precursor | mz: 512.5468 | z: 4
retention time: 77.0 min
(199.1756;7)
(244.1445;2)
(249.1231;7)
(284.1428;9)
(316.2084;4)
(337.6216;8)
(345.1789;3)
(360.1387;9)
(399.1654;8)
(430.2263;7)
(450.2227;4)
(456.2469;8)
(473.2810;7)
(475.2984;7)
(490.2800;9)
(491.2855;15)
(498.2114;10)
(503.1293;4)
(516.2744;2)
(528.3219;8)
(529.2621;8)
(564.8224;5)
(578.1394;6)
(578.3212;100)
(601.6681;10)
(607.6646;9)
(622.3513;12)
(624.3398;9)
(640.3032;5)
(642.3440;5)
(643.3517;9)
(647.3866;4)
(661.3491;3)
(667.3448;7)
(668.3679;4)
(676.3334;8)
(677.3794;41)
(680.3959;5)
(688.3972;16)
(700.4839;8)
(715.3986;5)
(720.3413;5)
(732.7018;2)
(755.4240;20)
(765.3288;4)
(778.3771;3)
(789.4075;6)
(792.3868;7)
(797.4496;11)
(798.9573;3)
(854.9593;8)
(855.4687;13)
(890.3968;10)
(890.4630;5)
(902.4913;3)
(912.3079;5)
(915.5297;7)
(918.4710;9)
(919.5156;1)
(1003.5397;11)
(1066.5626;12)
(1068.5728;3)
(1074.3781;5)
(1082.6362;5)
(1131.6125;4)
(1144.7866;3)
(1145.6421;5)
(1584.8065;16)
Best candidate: ILLDDGKLIFEIVSTDKK
Estimated probability: 90%
Molecular formula: C94H159N21O29
Calculated monoisotopic mass: 2046.1613 Da
Error: -1.5 ppm
Matched intensity: 36%
Bonds covered: 7 of 17
Residues the ladder does not order: L3-K7, E11-I12, T15-K18
Fragment ions:
ion	m/z
y4	491.2855
y5	578.3212
y6	677.3794
y8	919.5156
y9	1066.5626
y16³⁺	607.6646
b7	755.4240
y4-H2O	473.2810
y8-NH3	902.4913
a2	199.1756

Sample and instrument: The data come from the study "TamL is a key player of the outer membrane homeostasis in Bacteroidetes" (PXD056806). The sample material stems from Flavobacterium johnsoniae. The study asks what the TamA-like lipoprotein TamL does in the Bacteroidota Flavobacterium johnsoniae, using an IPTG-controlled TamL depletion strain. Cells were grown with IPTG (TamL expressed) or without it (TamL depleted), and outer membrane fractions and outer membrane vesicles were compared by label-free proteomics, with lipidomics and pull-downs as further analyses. The digest was prepared with trypsin. Analysis was carried out on timsTOF Pro.